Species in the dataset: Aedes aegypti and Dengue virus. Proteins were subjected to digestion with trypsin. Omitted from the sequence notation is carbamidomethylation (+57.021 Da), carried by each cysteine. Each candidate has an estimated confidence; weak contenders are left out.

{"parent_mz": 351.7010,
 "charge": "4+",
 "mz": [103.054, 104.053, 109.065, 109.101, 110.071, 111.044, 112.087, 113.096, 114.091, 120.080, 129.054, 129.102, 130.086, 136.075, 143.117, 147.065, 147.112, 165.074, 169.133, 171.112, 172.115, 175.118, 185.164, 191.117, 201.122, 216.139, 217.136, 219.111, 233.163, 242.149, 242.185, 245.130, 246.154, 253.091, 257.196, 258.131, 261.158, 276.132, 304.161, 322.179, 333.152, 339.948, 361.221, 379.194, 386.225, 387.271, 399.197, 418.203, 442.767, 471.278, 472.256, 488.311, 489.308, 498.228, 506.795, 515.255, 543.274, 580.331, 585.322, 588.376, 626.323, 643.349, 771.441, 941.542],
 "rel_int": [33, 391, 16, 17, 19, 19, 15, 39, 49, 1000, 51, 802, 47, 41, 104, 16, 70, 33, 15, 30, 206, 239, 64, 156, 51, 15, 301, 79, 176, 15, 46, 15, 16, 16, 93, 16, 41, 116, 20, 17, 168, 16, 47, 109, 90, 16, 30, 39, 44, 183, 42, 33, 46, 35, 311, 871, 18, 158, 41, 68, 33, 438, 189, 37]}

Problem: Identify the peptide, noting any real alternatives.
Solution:
  MIFAGLKKPNER (confidence 0.99)

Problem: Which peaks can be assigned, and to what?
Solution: imm(M) (104.053), imm(R-NH3) (112.087), imm(F) (120.080), GL-CO internal (143.117), GL internal (171.112), y1 (175.118), FA-CO internal (191.117), a2 (217.136), FA internal (219.111), IF-CO internal (233.163), AGL internal (242.149), LK internal (242.185), b2 (245.130), KK internal (257.196), y4++ (258.131), IF internal (261.158), FAG internal (276.132), y2 (304.161), y5++ (322.179), y6++ (386.225), y3 (418.203), y7++ (442.767), y8++ (471.278), y4-NH3 (498.228), y9++ (506.795), y4 (515.255), y10++ (580.331), y5-NH3 (626.323), y5 (643.349), y6 (771.441), y8 (941.542)

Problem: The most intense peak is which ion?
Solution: The ion at m/z 120.080 is imm(F), corresponding to the immonium ion of phenylalanine.

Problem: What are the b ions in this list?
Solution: b2.

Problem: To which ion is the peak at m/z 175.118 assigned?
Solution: mz=175.118; ion=y1; description=the last residue (R), charge 1+

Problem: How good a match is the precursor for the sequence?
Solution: From the calculated m/z, 351.7011, an error of -0.4 ppm follows.